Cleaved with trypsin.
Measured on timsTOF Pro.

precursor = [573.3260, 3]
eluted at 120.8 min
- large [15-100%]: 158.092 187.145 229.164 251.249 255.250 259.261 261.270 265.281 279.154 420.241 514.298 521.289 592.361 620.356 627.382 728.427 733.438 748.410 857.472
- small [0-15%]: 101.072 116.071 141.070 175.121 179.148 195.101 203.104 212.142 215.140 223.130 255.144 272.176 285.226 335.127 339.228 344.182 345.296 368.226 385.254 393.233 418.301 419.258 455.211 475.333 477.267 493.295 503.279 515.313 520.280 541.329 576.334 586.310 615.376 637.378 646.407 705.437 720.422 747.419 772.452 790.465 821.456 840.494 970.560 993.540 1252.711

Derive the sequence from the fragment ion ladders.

Charge 3+ and m/z 573.3260 put the neutral mass of the precursor at 1716.956 Da.

In the y series, reading runs from the C-terminus and begins at water plus a proton (19.018):
y1 175.121: +156.103 = R
y2 272.176: +97.055 = P
y3 385.254: +113.078 = L/I
y4 514.298: +129.044 = E
y5 627.382: +113.084 = L/I
y6 728.427: +101.045 = T
y7 857.472: +129.045 = E
y8 970.560: +113.088 = L/I
Going from the last y ion to the whole peptide (MH+): 747.40 = a gap of unknown composition

b ions: N-terminus first, starting mass one proton (1.007):
b1 420.241: +419.234 = D with the terminal +304.21
b2 521.289: +101.048 = T
b3 620.356: +99.067 = V
b4 748.410: +128.054 = Q

The sequence assigned to this spectrum is [+304.2071]-DTVQLETLELPR, and its computed mass is 1716.958 Da. These steps cannot tell L from I.

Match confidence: very high, 99%
Ions assigned:
101.072 immonium Q
158.092 y1-NH3
175.121 y1
255.144 y2-NH3
272.176 y2
344.182 internal LET
368.226 y3-NH3
385.254 y3
420.241 b1
477.267 y8-NH3++
493.295 a2
503.279 b2-H2O
514.298 y4
521.289 b2
592.361 a3
620.356 b3
627.382 y5
720.422 a4
728.427 y6
748.410 b4
857.472 y7
970.560 y8